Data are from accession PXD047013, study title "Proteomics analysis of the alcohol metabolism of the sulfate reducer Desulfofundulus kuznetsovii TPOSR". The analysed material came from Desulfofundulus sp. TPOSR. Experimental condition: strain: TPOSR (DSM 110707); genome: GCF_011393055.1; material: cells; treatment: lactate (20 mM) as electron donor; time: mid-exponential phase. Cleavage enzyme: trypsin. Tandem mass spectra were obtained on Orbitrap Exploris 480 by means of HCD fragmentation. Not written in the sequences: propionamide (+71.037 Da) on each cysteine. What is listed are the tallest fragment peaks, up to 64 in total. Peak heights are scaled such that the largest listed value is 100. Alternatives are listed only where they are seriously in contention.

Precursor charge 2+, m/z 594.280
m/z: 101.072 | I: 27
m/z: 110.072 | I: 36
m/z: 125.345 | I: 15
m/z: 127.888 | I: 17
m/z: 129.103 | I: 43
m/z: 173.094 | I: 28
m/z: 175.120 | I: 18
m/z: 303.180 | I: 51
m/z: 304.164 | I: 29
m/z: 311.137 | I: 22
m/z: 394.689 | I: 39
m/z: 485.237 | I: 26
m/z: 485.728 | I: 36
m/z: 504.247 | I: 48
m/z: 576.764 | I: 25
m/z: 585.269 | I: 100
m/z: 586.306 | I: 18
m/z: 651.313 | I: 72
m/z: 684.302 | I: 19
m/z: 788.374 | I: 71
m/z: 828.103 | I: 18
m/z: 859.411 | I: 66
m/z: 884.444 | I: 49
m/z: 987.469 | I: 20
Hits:
1. EAQAHFAEER (near certain)
Modifications: none; Molecular formula: C50H74N16O18; Explained intensity: 71%; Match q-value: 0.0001; From protein: Transcriptional regulator, ArsR family (SAMN02745219_02355, A0A1M6IJY6); Residues: 84-93; Neutral mass: 1186.545 Da; Stretches of unproven order: E1-A2, A7-E8
Peak annotations:
585.27	p-H2O 2+
651.31	y5
788.37	y6
859.41	y7
504.25	y4
394.69	y6 2+
110.07	immonium H
485.73	y8-NH3 2+
304.16	y2
173.09	a2
101.07	immonium Q
485.24	y8-H2O 2+
311.14	b3-H2O
987.47	y8
175.12	y1